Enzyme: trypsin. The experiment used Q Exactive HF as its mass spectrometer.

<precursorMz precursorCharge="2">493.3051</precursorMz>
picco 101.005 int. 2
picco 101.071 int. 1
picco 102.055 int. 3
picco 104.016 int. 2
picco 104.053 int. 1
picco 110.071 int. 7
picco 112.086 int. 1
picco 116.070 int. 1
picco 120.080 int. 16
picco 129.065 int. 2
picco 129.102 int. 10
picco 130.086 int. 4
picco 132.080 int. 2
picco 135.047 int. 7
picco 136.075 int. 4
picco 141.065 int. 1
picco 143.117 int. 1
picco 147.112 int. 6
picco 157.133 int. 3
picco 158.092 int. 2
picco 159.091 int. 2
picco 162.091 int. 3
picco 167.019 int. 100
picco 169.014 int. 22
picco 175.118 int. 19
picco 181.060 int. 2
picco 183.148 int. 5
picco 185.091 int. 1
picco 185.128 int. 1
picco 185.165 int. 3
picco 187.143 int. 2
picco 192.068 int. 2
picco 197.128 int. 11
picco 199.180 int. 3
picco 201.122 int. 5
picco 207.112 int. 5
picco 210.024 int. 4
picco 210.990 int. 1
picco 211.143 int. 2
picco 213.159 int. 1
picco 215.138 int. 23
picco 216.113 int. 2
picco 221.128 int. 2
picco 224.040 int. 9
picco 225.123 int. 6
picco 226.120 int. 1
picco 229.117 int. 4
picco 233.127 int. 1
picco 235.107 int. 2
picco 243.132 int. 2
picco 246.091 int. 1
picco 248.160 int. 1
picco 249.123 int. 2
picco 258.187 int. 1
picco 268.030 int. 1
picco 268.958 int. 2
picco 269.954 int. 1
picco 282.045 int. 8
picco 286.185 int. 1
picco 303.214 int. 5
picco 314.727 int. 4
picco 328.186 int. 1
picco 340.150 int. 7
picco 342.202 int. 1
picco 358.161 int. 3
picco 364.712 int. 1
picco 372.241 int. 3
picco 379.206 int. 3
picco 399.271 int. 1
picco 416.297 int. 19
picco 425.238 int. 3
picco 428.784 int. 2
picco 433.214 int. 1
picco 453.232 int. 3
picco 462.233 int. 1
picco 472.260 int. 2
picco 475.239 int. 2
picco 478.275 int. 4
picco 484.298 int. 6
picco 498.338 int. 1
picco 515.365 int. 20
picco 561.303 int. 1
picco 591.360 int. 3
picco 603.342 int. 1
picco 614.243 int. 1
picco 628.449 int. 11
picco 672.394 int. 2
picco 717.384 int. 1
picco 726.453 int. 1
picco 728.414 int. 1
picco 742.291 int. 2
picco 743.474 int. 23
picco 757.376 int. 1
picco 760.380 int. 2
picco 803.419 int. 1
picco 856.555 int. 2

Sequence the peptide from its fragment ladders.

The 2+ precursor ion, m/z 493.3051, has neutral mass 984.596 Da.

y ions read from the C-terminal end; the starting point is water plus a proton (19.018):
y1 175.118: +156.100 = R
y2 303.214: +128.096 = K
y3 416.297: +113.083 = L/I
y4 515.365: +99.068 = V
y5 628.449: +113.084 = L/I
y6 743.474: +115.025 = D
y7 856.555: +113.081 = L/I
End of the y ladder to MH+: 129.05 = E

Beginning at a proton (1.007), read the b ions from the N-terminus:
b2 243.132: +242.125 = a gap that may be E + L/I, or K + N (this step gives no order)
b3 358.161: +115.029 = D

Record: peptide ELDLVLKR, matched; mass 984.597 Da, calculated. Caveat: nothing in these steps tells L from I.

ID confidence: 99%
Interpreted peaks:
- a1+, 102.055
- imm(R-NH3), 112.086
- y1-NH3+, 158.092
- y1+, 175.118
- a2+, 215.138
- b2-H2O+, 225.123
- b2+, 243.132
- y4++, 258.187
- y2-NH3+, 286.185
- y2+, 303.214
- y5++, 314.727
- internal DLV, 328.186
- b3-H2O+, 340.150
- internal LDL, 342.202
- b3+, 358.161
- y6++, 372.241
- y3-NH3+, 399.271
- y3+, 416.297
- y7++, 428.784
- b4-H2O+, 453.232
- prec-H2O++, 484.298
- y4-NH3+, 498.338
- y4+, 515.365
- y5+, 628.449
- y6-NH3+, 726.453
- y6+, 743.474
- y7+, 856.555